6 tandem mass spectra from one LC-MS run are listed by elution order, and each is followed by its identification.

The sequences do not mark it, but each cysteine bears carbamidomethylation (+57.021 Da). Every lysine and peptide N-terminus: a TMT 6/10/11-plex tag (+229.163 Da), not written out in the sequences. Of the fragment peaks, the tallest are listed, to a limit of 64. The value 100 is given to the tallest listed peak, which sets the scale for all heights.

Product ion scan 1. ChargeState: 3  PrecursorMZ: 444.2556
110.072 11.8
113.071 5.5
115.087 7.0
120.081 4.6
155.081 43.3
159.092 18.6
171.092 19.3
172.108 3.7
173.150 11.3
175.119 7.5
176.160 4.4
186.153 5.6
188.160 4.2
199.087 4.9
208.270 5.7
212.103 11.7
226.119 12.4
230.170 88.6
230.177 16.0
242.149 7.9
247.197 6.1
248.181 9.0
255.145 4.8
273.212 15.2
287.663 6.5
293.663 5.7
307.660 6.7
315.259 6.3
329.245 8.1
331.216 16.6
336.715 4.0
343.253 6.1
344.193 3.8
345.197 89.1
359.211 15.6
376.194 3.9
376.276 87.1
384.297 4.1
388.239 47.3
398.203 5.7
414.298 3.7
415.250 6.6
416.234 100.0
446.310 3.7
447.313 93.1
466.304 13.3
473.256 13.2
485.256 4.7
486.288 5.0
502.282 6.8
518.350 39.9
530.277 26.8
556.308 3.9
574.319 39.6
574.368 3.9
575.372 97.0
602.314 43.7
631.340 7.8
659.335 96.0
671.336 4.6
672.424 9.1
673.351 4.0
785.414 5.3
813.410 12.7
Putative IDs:
* DAWGPGAAK, confident, 99%
Labelled peaks:
internal GP: 155.081
imm(W): 159.092
internal GPG: 212.103
internal PGA: 226.119
tag ion: 230.170
y5 2+: 336.715
b1: 345.197
y1: 376.276
a2: 388.239
b2: 416.234
y2: 447.313
y3: 518.350
a3: 574.319
y4: 575.372
b3: 602.314
a4: 631.340
b4: 659.335
y5: 672.424
a6: 785.414
b6: 813.410

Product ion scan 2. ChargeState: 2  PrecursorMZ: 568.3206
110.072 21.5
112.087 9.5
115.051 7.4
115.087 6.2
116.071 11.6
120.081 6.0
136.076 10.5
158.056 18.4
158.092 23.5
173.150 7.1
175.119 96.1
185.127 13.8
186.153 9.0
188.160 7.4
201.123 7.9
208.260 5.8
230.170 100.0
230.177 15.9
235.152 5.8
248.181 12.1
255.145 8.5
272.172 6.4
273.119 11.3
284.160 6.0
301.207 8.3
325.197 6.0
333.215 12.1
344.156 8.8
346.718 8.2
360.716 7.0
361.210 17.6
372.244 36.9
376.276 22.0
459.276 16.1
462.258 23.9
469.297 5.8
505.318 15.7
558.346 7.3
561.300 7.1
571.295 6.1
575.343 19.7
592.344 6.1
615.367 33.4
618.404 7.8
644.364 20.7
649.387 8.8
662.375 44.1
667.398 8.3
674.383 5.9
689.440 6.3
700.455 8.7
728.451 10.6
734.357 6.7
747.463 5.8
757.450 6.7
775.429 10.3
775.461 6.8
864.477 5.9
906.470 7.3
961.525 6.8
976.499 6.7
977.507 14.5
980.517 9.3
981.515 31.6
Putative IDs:
* MTLSLADR, confident, 99%
Labelled peaks:
imm(R-NH3): 112.087
y1-NH3: 158.092
y1: 175.119
tag ion: 230.170
y2-NH3: 273.119
a1: 333.215
y3-NH3: 344.156
b1: 361.210
b2: 462.258
y5: 561.300
b3: 575.343
b4-H2O: 644.364
b4: 662.375
y6: 674.383
a5: 747.463
b5-H2O: 757.450
y7: 775.429
b5: 775.461
b7: 961.525

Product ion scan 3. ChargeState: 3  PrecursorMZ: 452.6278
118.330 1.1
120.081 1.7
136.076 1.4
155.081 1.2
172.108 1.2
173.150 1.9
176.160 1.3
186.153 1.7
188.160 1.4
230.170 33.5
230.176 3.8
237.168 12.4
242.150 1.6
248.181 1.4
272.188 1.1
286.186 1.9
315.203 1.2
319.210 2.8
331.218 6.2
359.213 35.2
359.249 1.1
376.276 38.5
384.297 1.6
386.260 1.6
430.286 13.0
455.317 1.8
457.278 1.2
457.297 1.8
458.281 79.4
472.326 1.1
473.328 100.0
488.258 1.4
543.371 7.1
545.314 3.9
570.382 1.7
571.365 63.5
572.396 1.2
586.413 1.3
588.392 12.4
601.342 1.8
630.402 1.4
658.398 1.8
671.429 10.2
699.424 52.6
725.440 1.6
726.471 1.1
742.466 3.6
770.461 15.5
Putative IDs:
* EVIQALPK, confident, 99%
Labelled peaks:
tag ion: 230.170
y2 2+: 237.168
internal IQ: 242.150
a1: 331.218
b1: 359.213
y1-NH3: 359.249
y1: 376.276
a2: 430.286
y2-H2O: 455.317
b2: 458.281
y2: 473.328
a3: 543.371
b3: 571.365
y3: 586.413
a4: 671.429
b4: 699.424
a5: 742.466
b5: 770.461

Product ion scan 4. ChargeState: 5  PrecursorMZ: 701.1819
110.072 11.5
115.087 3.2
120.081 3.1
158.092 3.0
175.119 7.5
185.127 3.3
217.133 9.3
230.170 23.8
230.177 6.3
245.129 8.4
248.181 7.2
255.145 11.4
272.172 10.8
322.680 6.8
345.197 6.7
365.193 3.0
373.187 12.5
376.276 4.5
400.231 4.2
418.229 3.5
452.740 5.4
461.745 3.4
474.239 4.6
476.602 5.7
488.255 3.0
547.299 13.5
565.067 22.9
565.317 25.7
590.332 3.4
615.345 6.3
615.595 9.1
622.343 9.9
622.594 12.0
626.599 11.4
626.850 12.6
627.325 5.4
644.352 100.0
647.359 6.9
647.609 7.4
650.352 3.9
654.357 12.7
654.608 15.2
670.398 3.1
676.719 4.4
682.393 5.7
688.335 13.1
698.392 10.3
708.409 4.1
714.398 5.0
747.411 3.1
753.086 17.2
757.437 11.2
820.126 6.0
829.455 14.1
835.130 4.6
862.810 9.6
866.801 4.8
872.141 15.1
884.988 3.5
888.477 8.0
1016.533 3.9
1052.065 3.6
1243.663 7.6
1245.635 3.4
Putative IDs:
* DEVDRKPEYPKPDTQQMIPFQPR, confident, 99%
Labelled peaks:
imm(F): 120.081
y1-NH3: 158.092
y1: 175.119
internal PF-CO: 217.133
tag ion: 230.170
internal PF: 245.129
y2-NH3: 255.145
y2: 272.172
y5 2+: 322.680
b1: 345.197
internal PFQ: 373.187
y3: 400.231
b2: 474.239
b8 3+: 476.602
y4: 547.299
y5-NH3: 627.325
y5: 644.352
b11 3+: 682.393
b4: 688.335
b8 2+: 714.398
b13 3+: 753.086
y6: 757.437
b15 3+: 829.455
b16 3+: 872.141
y7: 888.477
y8: 1016.533
y10: 1245.635

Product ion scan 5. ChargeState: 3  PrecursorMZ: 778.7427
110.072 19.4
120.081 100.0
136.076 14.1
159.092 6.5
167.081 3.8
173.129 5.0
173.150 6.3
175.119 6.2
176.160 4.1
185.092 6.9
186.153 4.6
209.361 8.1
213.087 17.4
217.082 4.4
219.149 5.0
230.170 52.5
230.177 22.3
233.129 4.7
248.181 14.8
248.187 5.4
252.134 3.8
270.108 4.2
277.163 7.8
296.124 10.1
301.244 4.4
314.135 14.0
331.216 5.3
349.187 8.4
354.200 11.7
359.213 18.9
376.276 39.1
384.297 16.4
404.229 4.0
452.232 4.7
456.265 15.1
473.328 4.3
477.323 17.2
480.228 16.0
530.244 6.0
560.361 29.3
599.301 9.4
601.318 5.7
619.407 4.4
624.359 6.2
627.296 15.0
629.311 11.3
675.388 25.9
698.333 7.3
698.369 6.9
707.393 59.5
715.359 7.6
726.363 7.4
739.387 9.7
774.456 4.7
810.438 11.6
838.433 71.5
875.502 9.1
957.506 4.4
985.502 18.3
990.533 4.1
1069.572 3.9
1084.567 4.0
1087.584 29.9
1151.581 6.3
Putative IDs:
* EPPPGMFVVPDTVDM(+15.99)TK, confident, 99%
Labelled peaks:
imm(F): 120.081
internal PD-CO: 185.092
internal PD: 213.087
internal DT: 217.082
tag ion: 230.170
internal PPG: 252.134
internal PDT-H2O: 296.124
internal PDT: 314.135
a1: 331.216
internal PPPG: 349.187
b1: 359.213
y1: 376.276
b2: 456.265
y2: 477.323
internal PPPGM: 480.228
internal PPGMF: 530.244
y3-CH4SO: 560.361
y3: 624.359
internal PPPGMF: 627.296
internal PPGMFV: 629.311
y4-CH4SO: 675.388
b5: 707.393
y4: 739.387
y5-CH4SO: 774.456
a6: 810.438
b6: 838.433
y6-CH4SO: 875.502
a7: 957.506
b7: 985.502
y7-CH4SO: 990.533
b8: 1084.567
y8-CH4SO: 1087.584
y8: 1151.581

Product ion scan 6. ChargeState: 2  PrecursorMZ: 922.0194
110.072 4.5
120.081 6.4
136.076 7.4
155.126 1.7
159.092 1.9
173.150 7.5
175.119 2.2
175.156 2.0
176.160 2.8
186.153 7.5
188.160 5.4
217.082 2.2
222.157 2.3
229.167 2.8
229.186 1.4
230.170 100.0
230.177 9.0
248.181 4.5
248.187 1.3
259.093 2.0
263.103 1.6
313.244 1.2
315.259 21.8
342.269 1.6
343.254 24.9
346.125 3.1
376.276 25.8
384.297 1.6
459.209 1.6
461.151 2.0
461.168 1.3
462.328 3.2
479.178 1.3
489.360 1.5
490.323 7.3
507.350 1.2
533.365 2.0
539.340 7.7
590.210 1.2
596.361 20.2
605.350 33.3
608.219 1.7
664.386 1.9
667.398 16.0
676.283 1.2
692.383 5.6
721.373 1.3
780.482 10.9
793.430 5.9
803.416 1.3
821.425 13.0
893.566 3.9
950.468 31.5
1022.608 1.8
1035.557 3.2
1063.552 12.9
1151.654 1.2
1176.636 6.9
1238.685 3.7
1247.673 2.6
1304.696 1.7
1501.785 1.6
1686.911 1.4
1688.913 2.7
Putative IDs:
* IFDSEEILAGYK, confident, 99%
Labelled peaks:
imm(F): 120.081
imm(Y): 136.076
internal SE: 217.082
tag ion: 230.170
internal EE: 259.093
internal FD: 263.103
a1: 315.259
b1: 343.254
internal SEE: 346.125
y1: 376.276
internal SEEI: 459.209
internal DSEE: 461.151
a2: 462.328
internal FDSE: 479.178
b2: 490.323
y2: 539.340
y3: 596.361
b3: 605.350
a4: 664.386
y4: 667.398
b4: 692.383
y5: 780.482
a5: 793.430
b5-H2O: 803.416
b5: 821.425
y6: 893.566
b6: 950.468
y7: 1022.608
a7: 1035.557
b7: 1063.552
y8: 1151.654
b8: 1176.636
y9: 1238.685
b9: 1247.673
b10: 1304.696

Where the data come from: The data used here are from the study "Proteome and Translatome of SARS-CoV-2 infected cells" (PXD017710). This sample is of Homo sapiens origin. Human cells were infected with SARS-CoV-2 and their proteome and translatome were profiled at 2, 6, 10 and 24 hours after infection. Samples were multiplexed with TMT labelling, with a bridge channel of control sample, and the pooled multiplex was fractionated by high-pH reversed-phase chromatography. Experimental condition: run type: fraction series; material: cells; fraction: 5. Digestion was done with trypsin. Recorded with HCD fragmentation (instrument: Q Exactive HF).